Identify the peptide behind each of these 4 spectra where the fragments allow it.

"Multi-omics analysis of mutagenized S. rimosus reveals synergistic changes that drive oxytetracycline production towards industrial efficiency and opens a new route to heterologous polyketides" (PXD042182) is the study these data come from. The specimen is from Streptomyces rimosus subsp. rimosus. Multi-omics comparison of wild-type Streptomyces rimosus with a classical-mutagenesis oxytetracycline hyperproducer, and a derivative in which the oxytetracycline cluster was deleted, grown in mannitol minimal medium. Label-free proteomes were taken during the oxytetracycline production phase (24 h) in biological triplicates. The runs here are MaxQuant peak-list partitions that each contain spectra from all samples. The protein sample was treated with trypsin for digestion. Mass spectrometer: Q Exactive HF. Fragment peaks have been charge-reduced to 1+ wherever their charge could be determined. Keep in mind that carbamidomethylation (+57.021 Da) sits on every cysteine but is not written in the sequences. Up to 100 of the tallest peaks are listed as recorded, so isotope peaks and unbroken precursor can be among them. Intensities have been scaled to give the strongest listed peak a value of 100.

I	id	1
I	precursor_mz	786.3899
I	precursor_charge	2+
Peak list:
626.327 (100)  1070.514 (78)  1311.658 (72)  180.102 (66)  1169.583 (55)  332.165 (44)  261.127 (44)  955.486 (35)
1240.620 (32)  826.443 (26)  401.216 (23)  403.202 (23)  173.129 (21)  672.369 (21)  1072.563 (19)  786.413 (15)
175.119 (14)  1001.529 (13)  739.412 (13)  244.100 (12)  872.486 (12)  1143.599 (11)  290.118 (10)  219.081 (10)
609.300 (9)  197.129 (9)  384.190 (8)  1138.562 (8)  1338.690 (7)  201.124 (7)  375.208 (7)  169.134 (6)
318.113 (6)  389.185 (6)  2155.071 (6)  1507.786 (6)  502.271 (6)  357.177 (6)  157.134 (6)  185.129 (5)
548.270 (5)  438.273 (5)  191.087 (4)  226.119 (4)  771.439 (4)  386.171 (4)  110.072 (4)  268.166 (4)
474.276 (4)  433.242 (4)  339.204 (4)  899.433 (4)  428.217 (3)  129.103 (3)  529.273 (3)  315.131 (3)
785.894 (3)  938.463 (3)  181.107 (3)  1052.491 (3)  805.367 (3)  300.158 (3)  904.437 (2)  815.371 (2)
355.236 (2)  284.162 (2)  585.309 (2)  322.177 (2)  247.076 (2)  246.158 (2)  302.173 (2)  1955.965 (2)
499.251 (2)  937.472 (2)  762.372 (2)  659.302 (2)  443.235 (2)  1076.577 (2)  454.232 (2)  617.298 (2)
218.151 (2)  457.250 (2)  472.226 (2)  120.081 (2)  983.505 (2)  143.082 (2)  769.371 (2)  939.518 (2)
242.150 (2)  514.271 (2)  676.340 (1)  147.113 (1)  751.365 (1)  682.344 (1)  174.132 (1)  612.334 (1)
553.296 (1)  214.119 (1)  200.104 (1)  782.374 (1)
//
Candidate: LM[Oxidation]AAVDESIPQPER (0.99)
Chemical formula: C66H110N18O24S; Share of listed intensity explained: 68%
Identified fragments:
143.082	AA internal
173.129	SI-CO internal
174.132	SI-CO internal 13C
175.119	y1
191.087	M[Oxidation]A-CO internal
197.129	b2-CH4SO
201.124	SI internal
219.081	M[Oxidation]A internal
226.119	PQ internal
242.150	AAV internal
261.127	b2
268.166	b3-CH4SO
290.118	M[Oxidation]AA internal
332.165	b3
339.204	b4-CH4SO
357.177	AAVD internal
375.208	a4
384.190	y3-NH3
389.185	M[Oxidation]AAV internal
401.216	y3
403.202	b4
438.273	b5-CH4SO
474.276	a5
502.271	b5
529.273	y4
553.296	b6-CH4SO
609.300	y5-NH3
617.298	b6
626.327	y5
682.344	b7-CH4SO
739.412	y6
769.371	b8-CH4SO
826.443	y7
937.472	y8-H2O
938.463	y8-NH3
955.486	y8
1070.514	y9
1169.583	y10
1240.620	y11
1311.658	y12

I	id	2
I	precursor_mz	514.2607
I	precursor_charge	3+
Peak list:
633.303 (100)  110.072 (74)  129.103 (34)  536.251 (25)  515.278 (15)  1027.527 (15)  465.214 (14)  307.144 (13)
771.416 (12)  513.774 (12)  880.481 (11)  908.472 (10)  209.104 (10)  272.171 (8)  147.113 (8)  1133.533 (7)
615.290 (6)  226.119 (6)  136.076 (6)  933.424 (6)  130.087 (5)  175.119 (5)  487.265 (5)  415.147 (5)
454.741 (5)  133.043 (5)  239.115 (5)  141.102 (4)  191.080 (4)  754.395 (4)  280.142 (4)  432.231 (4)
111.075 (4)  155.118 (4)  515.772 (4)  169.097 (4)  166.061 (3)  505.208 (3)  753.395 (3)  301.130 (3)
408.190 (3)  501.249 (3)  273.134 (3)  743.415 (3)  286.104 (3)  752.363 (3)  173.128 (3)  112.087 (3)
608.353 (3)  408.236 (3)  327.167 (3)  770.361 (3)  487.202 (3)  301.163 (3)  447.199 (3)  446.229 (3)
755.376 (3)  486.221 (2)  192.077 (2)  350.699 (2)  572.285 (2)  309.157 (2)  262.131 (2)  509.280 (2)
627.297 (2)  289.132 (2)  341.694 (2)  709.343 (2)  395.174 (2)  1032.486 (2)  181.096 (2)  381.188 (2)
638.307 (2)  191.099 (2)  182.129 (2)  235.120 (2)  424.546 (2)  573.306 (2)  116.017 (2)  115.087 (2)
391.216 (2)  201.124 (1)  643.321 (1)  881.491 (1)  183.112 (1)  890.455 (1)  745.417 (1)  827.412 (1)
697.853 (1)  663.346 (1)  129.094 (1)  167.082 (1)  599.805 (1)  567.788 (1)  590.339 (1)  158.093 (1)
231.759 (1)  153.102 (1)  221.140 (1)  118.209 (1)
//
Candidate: KAAHTVYHPAGTCK (0.99)
Chemical formula: C67H105N21O19S; Share of listed intensity explained: 74%
Identified fragments:
110.072	imm(H)
111.075	imm(H) 13C
129.103	y1-H2O
130.087	y1-NH3
133.043	imm(C(cam))
136.076	imm(Y)
141.102	PA-CO internal
147.113	y1
169.097	PA internal
173.128	TV-CO internal
182.129	b2-H2O
183.112	b2-NH3
201.124	TV internal
209.104	AH internal
226.119	PAG internal
235.120	HP internal
239.115	HT internal
273.134	YH-CO internal
280.142	AAH internal
289.132	y2-H2O
301.130	YH internal
307.144	y2
327.167	PAGT internal
381.188	AAHT internal
408.190	y3
408.236	b4
446.229	b8-NH3++
447.199	y4-H2O
454.741	b8++
465.214	y4
501.249	HTVY internal
509.280	b5
536.251	y5
590.339	b6-H2O
608.353	b6
615.290	y6-H2O
627.297	y11-NH3++
633.303	y6
743.415	a7
754.395	b7-NH3
770.361	y7
771.416	b7
880.481	a8
881.491	a8 13C
890.455	b8-H2O
908.472	b8
933.424	y8
1032.486	y9
1133.533	y10

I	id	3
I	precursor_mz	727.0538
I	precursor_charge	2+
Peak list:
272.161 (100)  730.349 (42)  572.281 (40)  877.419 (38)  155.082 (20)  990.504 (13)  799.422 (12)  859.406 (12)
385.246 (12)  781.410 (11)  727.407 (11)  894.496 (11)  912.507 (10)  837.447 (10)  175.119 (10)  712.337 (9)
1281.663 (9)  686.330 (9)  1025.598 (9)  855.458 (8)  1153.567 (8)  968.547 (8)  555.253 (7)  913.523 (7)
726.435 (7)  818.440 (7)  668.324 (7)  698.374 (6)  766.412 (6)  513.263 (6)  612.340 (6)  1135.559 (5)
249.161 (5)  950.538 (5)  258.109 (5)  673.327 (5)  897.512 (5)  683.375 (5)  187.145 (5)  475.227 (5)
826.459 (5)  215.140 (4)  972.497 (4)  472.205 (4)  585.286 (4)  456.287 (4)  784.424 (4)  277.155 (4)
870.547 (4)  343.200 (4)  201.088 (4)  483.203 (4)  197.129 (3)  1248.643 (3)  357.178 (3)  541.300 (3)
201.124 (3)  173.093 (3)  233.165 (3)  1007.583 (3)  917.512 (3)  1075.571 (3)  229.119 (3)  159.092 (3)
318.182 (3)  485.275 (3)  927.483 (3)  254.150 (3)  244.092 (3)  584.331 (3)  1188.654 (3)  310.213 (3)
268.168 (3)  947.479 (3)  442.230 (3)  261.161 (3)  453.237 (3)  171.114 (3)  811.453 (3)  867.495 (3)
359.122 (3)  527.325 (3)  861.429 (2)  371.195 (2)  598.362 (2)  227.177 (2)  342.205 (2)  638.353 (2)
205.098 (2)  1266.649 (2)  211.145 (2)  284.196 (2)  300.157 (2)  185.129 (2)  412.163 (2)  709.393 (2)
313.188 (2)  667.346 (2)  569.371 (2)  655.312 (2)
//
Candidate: no reliable match

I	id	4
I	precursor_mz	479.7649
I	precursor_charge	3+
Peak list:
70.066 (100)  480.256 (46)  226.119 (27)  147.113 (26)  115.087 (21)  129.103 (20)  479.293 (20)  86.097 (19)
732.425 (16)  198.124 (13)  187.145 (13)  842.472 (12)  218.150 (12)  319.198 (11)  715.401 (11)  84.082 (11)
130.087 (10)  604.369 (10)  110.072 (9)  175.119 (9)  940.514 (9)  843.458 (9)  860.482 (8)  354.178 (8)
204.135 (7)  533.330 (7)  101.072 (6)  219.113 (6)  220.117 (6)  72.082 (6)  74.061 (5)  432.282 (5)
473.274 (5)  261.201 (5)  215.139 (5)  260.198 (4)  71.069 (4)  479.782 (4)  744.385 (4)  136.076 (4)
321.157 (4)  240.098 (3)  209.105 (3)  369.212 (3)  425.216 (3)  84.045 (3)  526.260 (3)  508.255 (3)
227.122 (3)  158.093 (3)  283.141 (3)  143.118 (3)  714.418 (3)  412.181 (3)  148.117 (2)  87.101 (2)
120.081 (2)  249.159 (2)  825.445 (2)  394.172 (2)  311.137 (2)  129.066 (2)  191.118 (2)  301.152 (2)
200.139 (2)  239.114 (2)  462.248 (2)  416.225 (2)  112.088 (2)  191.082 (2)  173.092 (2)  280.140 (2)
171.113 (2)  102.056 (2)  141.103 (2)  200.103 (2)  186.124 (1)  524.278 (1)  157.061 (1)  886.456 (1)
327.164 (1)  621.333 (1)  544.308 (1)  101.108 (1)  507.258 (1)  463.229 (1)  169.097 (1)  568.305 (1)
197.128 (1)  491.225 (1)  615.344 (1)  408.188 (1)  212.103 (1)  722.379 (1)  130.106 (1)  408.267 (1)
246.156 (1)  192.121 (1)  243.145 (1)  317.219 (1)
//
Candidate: unknown